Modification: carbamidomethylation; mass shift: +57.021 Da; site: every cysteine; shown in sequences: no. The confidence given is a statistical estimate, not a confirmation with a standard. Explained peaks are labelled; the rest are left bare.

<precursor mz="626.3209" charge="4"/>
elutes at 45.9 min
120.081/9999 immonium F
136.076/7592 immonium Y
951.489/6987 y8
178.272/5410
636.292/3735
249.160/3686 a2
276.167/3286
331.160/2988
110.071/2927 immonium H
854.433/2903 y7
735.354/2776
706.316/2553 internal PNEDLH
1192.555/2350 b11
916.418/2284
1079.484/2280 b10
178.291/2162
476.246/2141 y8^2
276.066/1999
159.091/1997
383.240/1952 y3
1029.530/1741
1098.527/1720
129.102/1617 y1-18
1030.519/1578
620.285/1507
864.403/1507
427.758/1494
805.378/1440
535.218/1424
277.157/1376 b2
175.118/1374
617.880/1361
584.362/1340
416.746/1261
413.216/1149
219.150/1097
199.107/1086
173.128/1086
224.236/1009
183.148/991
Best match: IYFTDHGSTGILVFPNEDLHVK - 90%
Mods: none | Molecular formula: C116H172N28O34 | Monoisotopic mass: 2501.2591 Da | Explained intensity: 49% | Cleavages seen: 6 of 21 | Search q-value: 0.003 | Taxon: Homo sapiens | Precursor neutral mass: 2501.254 Da | Peptide ends: one end was not made by the enzyme

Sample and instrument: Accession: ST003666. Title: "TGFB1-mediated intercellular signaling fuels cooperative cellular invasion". Taxon: Homo sapiens. Conditioned media from leader and follower cultures; label-free LC-MS/MS proteomics on Orbitrap Fusion Lumos, searched against human UniProtKB/Swiss-Prot. Sample details: material: conditioned medium; strain: follower subpopulation. Protease: trypsin. Instrument and fragmentation method: Thermo Orbitrap Fusion Lumos Tribrid, HCD.